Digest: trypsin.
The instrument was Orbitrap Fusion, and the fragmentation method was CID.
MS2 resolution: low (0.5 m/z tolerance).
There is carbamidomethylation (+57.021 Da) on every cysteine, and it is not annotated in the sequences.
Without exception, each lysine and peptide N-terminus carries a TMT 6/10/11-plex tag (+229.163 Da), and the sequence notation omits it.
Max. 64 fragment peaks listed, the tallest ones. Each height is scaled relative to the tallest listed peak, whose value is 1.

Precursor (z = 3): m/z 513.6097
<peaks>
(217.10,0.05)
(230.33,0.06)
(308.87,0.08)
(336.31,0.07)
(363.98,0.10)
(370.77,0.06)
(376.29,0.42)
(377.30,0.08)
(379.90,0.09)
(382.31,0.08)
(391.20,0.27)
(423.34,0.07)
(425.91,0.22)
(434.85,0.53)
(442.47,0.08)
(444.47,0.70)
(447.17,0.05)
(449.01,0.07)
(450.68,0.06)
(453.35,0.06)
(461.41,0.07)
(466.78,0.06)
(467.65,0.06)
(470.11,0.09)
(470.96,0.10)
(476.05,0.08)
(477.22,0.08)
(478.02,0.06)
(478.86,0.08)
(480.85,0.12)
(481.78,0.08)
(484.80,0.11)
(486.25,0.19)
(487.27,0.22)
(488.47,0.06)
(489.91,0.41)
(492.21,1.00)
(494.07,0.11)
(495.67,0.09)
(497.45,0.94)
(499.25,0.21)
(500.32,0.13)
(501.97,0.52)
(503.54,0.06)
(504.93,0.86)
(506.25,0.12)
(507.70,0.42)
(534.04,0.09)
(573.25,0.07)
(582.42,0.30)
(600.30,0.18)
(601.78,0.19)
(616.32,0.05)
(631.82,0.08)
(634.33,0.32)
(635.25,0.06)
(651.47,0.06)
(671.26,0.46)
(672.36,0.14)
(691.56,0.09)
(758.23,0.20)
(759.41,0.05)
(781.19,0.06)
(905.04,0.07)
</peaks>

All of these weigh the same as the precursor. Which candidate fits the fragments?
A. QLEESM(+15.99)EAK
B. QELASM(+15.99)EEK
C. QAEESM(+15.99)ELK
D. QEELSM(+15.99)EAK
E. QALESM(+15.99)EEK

QELASM(+15.99)EEK, labeled B. The counts of b and y ions that match are 5 for A, 12 for B, 1 for C, 4 for D and 10 for E.

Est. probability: 0.99
Annotation: 444.47 = b6-H2O(2+); 434.85 = y5(2+); 671.26 = b4; 376.29 = y1; 507.70 = precursor-H2O(3+); 634.33 = y3; 391.20 = y4(2+); 487.27 = b2; 758.23 = b5; 600.30 = b3; 672.36 = b4 iso1; 379.90 = b5(2+); 470.11 = y6(2+) or b2-NH3; 382.31 = y4-H2O(2+); 377.30 = y1 iso1; 336.31 = b4(2+); 573.25 = b8-H2O(2+); 453.35 = b6(2+); 370.77 = b5-H2O(2+); 635.25 = y3 iso1; 616.32 = y3-H2O; 759.41 = b5 iso1